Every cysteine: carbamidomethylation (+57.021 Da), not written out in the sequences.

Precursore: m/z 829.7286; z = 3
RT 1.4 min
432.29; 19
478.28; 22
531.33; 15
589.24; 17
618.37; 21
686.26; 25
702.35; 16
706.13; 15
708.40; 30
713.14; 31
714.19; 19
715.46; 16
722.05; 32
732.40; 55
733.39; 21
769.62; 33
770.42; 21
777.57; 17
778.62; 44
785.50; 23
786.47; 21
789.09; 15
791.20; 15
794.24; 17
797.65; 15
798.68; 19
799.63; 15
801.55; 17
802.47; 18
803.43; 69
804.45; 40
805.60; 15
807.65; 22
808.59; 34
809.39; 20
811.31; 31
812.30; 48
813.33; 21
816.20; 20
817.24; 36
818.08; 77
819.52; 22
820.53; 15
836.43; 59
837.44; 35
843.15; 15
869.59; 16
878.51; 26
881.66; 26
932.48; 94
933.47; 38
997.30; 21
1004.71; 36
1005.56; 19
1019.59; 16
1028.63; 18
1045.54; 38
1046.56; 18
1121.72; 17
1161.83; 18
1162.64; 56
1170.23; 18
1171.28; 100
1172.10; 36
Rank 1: NTLLHEQW[Dioxidation]CDLLEANSVDAVK (likely, 80%)
Observed mass: 2486.164 Da
Assigned peaks: 432.29 y(4)+, 531.33 y(5)+, 618.37 y(6)+, 708.40 b(6)+, 722.05 b(11)++, 732.40 y(7)+, 733.39 y(7)+ isotope, 778.62 b(12)++, 803.43 y(8)+, 804.45 y(8)+ isotope, 836.43 b(7)+, 837.44 b(7)+ isotope, 843.15 b(13)++, 869.59 b(14)-H2O++, 878.51 b(14)++, 932.48 y(9)+, 933.47 y(9)+ isotope, 1019.59 b(17)-H2O++, 1028.63 b(17)++, 1045.54 y(10)+, 1046.56 y(10)+ isotope, 1121.72 b(19)++, 1171.28 b(20)++

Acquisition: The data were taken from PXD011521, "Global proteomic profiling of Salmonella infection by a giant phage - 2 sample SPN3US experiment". Cleaved with trypsin. The instrument used was LTQ Orbitrap Velos. Fragments were measured at unit resolution, so match them within 0.5 m/z.